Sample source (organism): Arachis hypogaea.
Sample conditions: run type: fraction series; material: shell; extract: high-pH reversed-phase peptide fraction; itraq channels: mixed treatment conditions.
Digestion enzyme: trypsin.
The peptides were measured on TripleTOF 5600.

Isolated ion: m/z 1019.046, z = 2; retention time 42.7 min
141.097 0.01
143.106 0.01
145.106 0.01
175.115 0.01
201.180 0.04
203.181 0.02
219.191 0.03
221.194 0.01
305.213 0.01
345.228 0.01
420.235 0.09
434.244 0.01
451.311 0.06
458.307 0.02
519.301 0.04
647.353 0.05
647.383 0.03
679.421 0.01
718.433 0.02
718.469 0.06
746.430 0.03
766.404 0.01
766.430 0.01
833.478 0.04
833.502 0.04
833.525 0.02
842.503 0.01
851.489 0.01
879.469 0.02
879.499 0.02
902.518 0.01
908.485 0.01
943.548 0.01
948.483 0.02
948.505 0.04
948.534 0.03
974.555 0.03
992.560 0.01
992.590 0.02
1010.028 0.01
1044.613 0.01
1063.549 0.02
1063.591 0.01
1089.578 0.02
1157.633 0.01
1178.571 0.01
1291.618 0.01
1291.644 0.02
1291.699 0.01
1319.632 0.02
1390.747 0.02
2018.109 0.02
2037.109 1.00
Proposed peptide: (itraq8)-DVQVLDDN(deam)DFILIGR
Reliability: secure
PTMs: an iTRAQ 8-plex tag on the N-terminus and deamidation on N8
Formula: C83[13C]7H145N22[15N]O30
Monoisotopic mass: 2036.0733 Da
Share of listed intensity explained: 23%
Bond coverage: 11 of 14
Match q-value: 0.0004
Observed mass: 2036.077 Da
Order taken from the database: F10-I11, I13-R15
Fragment annotation:
420.235  b1
718.469  y6
833.478  y7
519.301  b2
948.505  y8
746.430  b4
974.555  b6
1319.632  b9
1063.549  y9
1089.578  b7
1390.747  y12
458.307  y4
1291.644  y11
1010.028  precursor-H2O++
305.213  whole tag
345.228  y3
1178.571  y10
842.503  b5-NH3